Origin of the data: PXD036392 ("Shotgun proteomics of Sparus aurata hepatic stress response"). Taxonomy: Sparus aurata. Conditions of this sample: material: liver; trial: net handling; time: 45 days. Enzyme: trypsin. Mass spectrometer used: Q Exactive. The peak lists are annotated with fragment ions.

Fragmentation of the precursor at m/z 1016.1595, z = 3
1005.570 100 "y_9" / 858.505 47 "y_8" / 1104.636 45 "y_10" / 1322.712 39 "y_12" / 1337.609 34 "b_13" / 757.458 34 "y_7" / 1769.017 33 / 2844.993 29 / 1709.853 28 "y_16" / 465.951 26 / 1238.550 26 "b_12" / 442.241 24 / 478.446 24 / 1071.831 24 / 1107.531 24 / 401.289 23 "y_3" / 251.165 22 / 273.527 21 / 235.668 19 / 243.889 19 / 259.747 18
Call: ETPGHTDGC(+57.02)VALVSGDQSMVFTGDALLIR
Chance of being right: 90%
Lower-ranked matches: none close
PTMs: carbamidomethylation on C9
Calculated monoisotopic mass: 3045.4536 Da
Error: +1.0 ppm
Intensity explained: 57%
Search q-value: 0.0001
Protein match: Persulfide dioxygenase ETHE1, mitochondrial (ETHE1, A0A671Y3J4)
Position in protein: 174-202
Protein's organism: Sparus aurata